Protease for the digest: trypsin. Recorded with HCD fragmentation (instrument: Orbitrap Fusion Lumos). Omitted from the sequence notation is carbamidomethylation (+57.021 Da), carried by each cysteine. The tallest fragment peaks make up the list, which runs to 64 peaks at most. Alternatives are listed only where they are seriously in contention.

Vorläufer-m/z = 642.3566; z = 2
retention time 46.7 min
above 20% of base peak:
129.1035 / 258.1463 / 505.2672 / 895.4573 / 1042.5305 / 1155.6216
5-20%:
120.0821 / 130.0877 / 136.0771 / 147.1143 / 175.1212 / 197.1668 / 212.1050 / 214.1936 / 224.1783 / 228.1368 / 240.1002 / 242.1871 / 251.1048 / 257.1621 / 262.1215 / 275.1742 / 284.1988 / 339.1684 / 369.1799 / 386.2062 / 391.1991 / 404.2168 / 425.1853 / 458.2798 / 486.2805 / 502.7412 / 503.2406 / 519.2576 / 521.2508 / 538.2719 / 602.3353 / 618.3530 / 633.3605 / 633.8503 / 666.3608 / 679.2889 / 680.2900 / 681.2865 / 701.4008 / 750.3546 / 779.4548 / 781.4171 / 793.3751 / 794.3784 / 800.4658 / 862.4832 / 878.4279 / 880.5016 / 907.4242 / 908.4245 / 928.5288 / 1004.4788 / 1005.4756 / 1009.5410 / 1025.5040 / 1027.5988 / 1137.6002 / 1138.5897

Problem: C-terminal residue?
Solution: The residue is lysine (K).

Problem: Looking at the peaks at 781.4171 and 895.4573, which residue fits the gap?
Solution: Gap: 114.0402 | Match: asparagine (N) | Residue mass: 114.0429

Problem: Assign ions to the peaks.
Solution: {"147.11": "y1", "275.17": "y2", "404.22": "y3", "505.27": "y4", "618.35": "y5", "781.42": "y6", "895.46": "y7", "1042.53": "y8", "1155.62": "y9", "242.19": "b2", "666.36": "b5", "779.45": "b6", "880.50": "b7", "1009.54": "b8", "1137.60": "b9", "129.10": "y1-H2O", "130.09": "y1-NH3", "257.16": "y2-H2O", "258.15": "y2-NH3", "386.21": "y3-H2O", "878.43": "y7-NH3", "1025.50": "y8-NH3", "1138.59": "y9-NH3", "224.18": "b2-H2O", "486.28": "b4-NH3", "862.48": "b7-H2O", "214.19": "a2", "633.36": "p-H2O++", "633.85": "p-NH3++", "262.12": "internal FN", "391.20": "internal NYL", "425.19": "internal FNY", "538.27": "internal IFNY", "120.08": "imm. F", "136.08": "imm. Y"}

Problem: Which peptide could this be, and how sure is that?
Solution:
- KIFNYLTEQK | very strong

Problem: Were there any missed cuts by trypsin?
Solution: Yes, 1; the enzyme did not cut after K1.

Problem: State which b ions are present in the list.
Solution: b2, b5, b6, b7, b8 and b9.

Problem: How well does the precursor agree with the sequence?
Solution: The mass error is +5.1 ppm, as the calculated m/z is 642.3533.

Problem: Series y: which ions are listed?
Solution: y1, y2, y3, y4, y5, y6, y7, y8 and y9.